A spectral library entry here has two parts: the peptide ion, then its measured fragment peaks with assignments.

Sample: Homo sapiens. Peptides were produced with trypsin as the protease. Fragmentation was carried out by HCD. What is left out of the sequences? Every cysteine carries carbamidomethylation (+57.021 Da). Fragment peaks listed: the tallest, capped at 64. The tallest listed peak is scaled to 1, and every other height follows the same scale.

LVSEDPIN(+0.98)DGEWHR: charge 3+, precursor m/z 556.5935
110.071		0.090 <imm. H>
116.071		0.038
116.849		0.031
117.653		0.029
120.080		0.206
126.055		0.040
129.102		0.066
130.087		0.033
136.076		0.124
147.113		0.048
159.092		0.047 <imm. W>
159.113		0.042 <int(VS-CO)>
169.135		0.029
171.076		0.066
175.119		0.261 <y1>
183.149		0.463 <int(PI-CO)>
185.092		0.077 <int(DP-CO)>
185.165		1.000 <a2>
185.186		0.042
187.107		0.059 <int(VS)>
189.086		0.190 <int(SE-CO)>
207.114		0.039
211.145		0.098 <int(PI)>
213.088		0.109 <int(DP)>
213.159		0.227 <b2>
217.082		0.187 <int(SE)>
227.068		0.039
261.157		0.039
312.177		0.072 <y2>
314.100		0.039 <int(SED-H2O)>
326.171		0.096 <int(DPI)>
332.109		0.209 <int(SED)>
342.671		0.029 <y5++>
370.125		0.047
400.176		0.031 <y6++>
429.159		0.087 <int(SEDP)>
441.203		0.034
457.694		0.052 <y7++>
498.259		0.169 <y3>
514.237		0.045 <y8++>
514.732		0.048
522.713		0.028
553.756		0.073 <y9-H2O++>
562.760		0.261 <y9++>
620.280		0.055 <y10++>
655.335		0.054
684.323		0.367 <y5>
708.332		0.035
777.886		0.038
799.351		0.260 <y6>
896.378		0.039 <y7-H2O>
897.351		0.113 <y7-NH3>
913.390		0.040
914.375		0.955 <y7>
914.602		0.064
916.373		0.073
1027.468		0.185 <y8>
1124.509		0.261 <y9>
1126.495		0.035
1239.534		0.041 <y10>
1359.582		0.033
1430.971		0.031
Confidence: near certain

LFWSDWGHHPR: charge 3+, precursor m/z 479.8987
110.071		0.399 <imm. H>
112.087		0.059 <imm. R-NH3>
116.071		0.153
120.081		1.000 <imm. F>
126.056		0.061
129.066		0.057
129.103		0.193
130.066		0.104
130.086		0.063
132.081		0.069
136.076		0.223
143.082		0.094
143.118		0.110
147.113		0.074
158.093		0.052 <y1-NH3>
159.092		0.431 <imm. W>
161.093		0.104
171.077		0.076
175.088		0.121
175.119		0.378 <y1>
182.156		0.051
183.113		0.178
183.149		0.167
187.144		0.077
189.087		0.166
199.181		0.059
201.124		0.097
211.145		0.074
229.119		0.091
233.165		0.293 <a2>
240.134		0.060
255.145		0.061 <y2-NH3>
259.139		0.063
272.173		0.275 <y2>
276.167		0.101
284.162		0.052
367.268		0.056
395.201		0.060 <y6++>
407.207		0.301
409.231		0.087 <y3>
429.716		0.148
465.233		0.091
485.307		0.111
496.232		0.121 <y8++>
505.206		0.058
516.320		0.080
521.773		0.069
522.233		0.556
546.286		0.061 <y4>
570.302		0.156
573.300		0.063
589.264		0.068 <y9++>
603.313		0.157 <y5>
615.378		0.110
633.269		0.206
651.275		0.758
721.364		0.202
750.345		0.146
789.393		0.127 <y6>
790.414		0.074
858.414		0.105
904.423		0.102 <y7>
929.462		0.195
991.442		0.132 <y8>
Confidence: near certain

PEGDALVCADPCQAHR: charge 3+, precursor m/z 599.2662
110.071		0.041 <imm. H>
115.086		0.042
116.017		0.033
129.102		0.038
133.043		0.290 <imm. C(cam)>
147.113		0.034
169.097		0.033
175.119		0.188 <y1>
187.071		0.039 <int(EG)>
199.108		0.145 <a2>
199.180		0.172
204.079		0.053 <int(CA-CO)>
212.104		0.029
227.103		0.124 <b2>
227.175		0.070
230.096		0.037 <int(PC-CO)>
232.075		0.059 <int(CA)>
244.093		0.066 <int(GDA)>
258.089		0.043 <int(PC)>
260.106		0.041 <int(VC)>
260.198		0.029
270.109		0.079
284.125		0.066 <b3>
288.118		0.043
300.155		0.053 <int(DAL)>
312.179		0.057 <y2>
336.157		0.035 <y5++>
347.102		0.149 <int(CAD)>
355.124		0.038
357.177		0.057 <int(GDAL)>
361.245		0.037
373.135		0.028 <int(EGDA)>
376.181		0.053
381.137		0.037 <b4-H2O>
383.214		0.080 <y3>
384.682		0.231 <y6++>
386.149		0.029 <int(PCQ)>
399.150		0.242 <b4>
442.195		0.059 <y7++>
452.182		0.031 <b5-H2O>
470.186		0.174 <b5>
494.251		0.040 <y4-NH3>
511.274		0.142 <y4>
547.310		0.147
552.352		0.034
555.277		0.202 <a6>
565.259		0.041 <b6-H2O>
583.273		0.317 <b6>
654.358		0.044
660.396		0.129
671.303		0.174 <y5>
677.353		0.036
682.343		0.102 <b7>
708.331		0.029
751.340		0.104
759.459		0.077
768.357		1.000 <y6>
830.492		0.041
867.463		0.031
883.384		0.110 <y7>
954.418		0.113 <y8>
1093.629		0.041
1114.451		0.174 <y9>
1213.516		0.056 <y10>
Confidence: near certain

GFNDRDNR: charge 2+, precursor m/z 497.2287
110.071		0.039
112.087		0.082 <imm. R-NH3>
113.070		0.052
120.081		0.262 <imm. F>
124.039		0.096
129.102		0.052
139.086		0.044
150.055		0.135
151.063		0.189
157.097		0.273
158.092		0.078 <y1-NH3>
165.068		0.042
167.081		0.129
168.065		0.072
175.119		0.206 <y1>
177.102		0.337 <a2>
185.092		0.225
188.036		0.050
205.097		0.056 <b2>
212.101		0.040
214.053		0.309
231.079		0.046
245.124		0.039
249.090		0.225
255.108		0.039
258.106		0.041
262.151		0.094
272.136		0.144 <y2-NH3>
276.100		0.038
280.649		0.126 <y4++>
289.162		0.464 <y2>
359.169		0.069
364.688		0.059
376.194		0.151
397.690		0.049
404.187		0.040 <y3>
415.210		0.057
429.689		0.050
435.211		0.066
443.723		0.175
448.214		0.036
456.725		0.051
457.225		0.054
465.738		0.076
472.247		0.035
488.712		0.066 <precursor-NH3++>
489.281		0.350
600.305		0.048
618.320		0.431
633.309		0.120
634.303		0.035
658.289		0.055 <y5-NH3>
705.295		0.289 <b6>
711.332		0.052
712.314		0.043
728.365		0.125
729.353		0.415
746.379		1.000
755.314		0.064
756.333		0.048
772.335		0.136 <y6-NH3>
819.328		0.041
829.413		0.065
837.327		0.058
Confidence: near certain